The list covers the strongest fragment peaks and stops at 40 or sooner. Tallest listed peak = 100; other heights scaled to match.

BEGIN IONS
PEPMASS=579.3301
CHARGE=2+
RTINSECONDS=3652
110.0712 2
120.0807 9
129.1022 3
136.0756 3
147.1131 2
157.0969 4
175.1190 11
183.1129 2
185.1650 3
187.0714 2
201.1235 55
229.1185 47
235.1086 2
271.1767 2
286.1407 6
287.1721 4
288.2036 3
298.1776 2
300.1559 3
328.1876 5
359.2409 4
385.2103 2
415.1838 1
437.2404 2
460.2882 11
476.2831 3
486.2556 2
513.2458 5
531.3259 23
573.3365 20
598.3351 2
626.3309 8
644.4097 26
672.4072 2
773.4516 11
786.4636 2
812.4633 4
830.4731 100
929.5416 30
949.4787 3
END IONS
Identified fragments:
VG-CO internal	129.1022
VG internal	157.0969
y1+	175.1190
GE internal	187.0714
a2+	201.1235
b2+	229.1185
y2-NH3+	271.1767
VGE internal	286.1407
y2+	288.2036
GEL internal	300.1559
b3+	328.1876
y3+	359.2409
b4+	385.2103
y4+	460.2882
y5+	531.3259
y6+	644.4097
y7+	773.4516
y8-H2O+	812.4633
y8+	830.4731
y9+	929.5416
Assignment: DLVGELATAIR (0.99)
Mods: none
Bond coverage: 9 of 10
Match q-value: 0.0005
Precursor neutral mass: 1156.646 Da
Stretches of unproven order: D1-L2

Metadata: Protein digestion was performed with trypsin. MS/MS acquired on Orbitrap Fusion Lumos.